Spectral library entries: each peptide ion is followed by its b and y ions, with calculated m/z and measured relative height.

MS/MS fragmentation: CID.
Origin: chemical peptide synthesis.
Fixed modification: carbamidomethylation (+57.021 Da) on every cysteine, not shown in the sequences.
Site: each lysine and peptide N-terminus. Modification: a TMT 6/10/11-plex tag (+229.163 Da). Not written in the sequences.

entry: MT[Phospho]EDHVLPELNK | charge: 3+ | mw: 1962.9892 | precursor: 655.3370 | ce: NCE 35
                  m/z    relative abundance            annotation
-----------------------------------------------------------------
              376.276                    15                    y1
              415.253                    39                  y5++
              462.180                    55                  b5++
              471.795                    18                  y6++
              490.319                    22                    y2
              511.714                    52                  b6++
              521.329                     1                  y7++
              542.225                     7                    b2
              568.256                    72                  b7++
              589.858                     4                  y8++
              603.403                    23                    y3
              616.783                    13                  b8++
              647.372                    11                  y9++
              671.267                     2                    b3
              681.304                    10                  b9++
              711.893                     5                 y10++
              732.445                     7                    y4
              737.846                     9                 b10++
              786.294                     5                    b4
              794.868                     4                 b11++
              802.400                     1                 y11++
              829.498                   100                    y5
              923.353                     5                    b5
              942.582                    13                    y6
             1022.422                     5                    b6
             1041.651                     1                    y7
             1135.506                    18                    b7

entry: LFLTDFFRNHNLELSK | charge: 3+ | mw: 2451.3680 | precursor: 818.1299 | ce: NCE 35
                  m/z    relative abundance            annotation
-----------------------------------------------------------------
              343.254                    45                    b1
              376.276                    39                    y1
              463.308                    43                    y2
              466.784                     1                  y6++
              490.323                    45                    b2
              535.314                     3                  y7++
              576.392                    57                    y3
              592.335                     7                  y8++
              603.407                    34                    b3
              635.363                    19                  b8++
              670.386                    13                  y9++
              692.385                    13                  b9++
              704.454                    46                    b4
              705.434                    57                    y4
              743.920                     9                 y10++
              760.914                    16                 b10++
              819.481                     9                    b5
              874.478                    31                 b12++
              925.492                    42                 y13++
              932.561                    30                    y6
              938.999                    64                 b13++
              966.550                    13                    b6
              982.034                    49                 y14++
              995.541                    24                 b14++
             1039.057                     9                 b15++
             1055.568                   100                 y15++
             1069.620                    18                    y7
             1113.618                    25                    b7
             1183.663                    15                    y8
             1269.719                     3                    b8
             1383.762                     3                    b9
             1876.991                     1                   b13

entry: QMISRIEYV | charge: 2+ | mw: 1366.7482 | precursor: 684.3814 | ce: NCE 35
                  m/z    relative abundance            annotation
-----------------------------------------------------------------
              281.150                     5                    y2
              340.192                     1                  y5++
              358.229                    15                    b1
              423.247                    20                  b5++
              479.789                     5                  b6++
              489.269                    13                    b2
              505.771                     2                  y8++
              523.276                     1                    y4
              544.310                   100                  b7++
              602.353                    21                    b3
              625.842                    40                  b8++
              689.385                     3                    b4
              766.409                     9                    y6
              845.486                     3                    b5
              879.493                     9                    y7
              958.571                     2                    b6
             1010.534                    25                    y8
             1087.613                     5                    b7